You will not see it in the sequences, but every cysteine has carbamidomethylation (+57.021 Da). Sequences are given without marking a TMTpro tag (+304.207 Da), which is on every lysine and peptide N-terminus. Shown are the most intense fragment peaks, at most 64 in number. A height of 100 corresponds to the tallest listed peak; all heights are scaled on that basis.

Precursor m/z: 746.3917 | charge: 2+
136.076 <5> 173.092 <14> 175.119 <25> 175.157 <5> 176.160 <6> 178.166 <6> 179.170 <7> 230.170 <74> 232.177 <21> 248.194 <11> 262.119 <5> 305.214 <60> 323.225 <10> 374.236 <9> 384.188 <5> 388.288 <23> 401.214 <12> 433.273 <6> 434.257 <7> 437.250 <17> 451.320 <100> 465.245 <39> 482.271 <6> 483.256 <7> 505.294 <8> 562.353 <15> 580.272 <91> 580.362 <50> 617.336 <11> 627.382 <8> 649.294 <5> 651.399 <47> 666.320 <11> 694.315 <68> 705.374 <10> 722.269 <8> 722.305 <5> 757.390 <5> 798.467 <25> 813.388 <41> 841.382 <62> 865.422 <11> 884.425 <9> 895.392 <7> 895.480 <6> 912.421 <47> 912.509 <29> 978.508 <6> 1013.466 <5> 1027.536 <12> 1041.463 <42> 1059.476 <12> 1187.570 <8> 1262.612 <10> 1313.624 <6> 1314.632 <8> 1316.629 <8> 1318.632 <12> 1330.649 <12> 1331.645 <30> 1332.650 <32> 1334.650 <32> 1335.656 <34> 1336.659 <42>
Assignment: CDNFAEK
Reliability: 0.99
Molecular formula: C52[13C]14H104N12[15N]4O20S; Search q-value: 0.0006; Precursor neutral mass: 1490.769 Da
Fragment ions: 451.320 y_1+, 580.362 y_2+, 651.399 y_3+, 798.467 y_4+, 912.509 y_5+, 1027.536 y_6+, 465.245 b_1+, 580.272 b_2+, 694.315 b_3+, 841.382 b_4+, 912.421 b_5+, 1041.463 b_6+, 562.353 y_2-H2O+, 895.480 y_5-NH3+, 895.392 b_5-NH3+, 437.250 a_1+, 666.320 a_3+, 813.388 a_4+, 884.425 a_5+, 1013.466 a_6+, 262.119 int NF, 305.214 whole tag

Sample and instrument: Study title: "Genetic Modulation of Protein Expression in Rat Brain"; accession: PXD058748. Sample origin: Rattus norvegicus. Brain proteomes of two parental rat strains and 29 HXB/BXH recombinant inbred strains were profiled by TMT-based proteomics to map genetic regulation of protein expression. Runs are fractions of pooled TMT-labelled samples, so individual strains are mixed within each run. Sample details: material: whole brain. Proteolytic enzyme: trypsin. The fragmentation method was HCD, and the measurements were made on Orbitrap Fusion.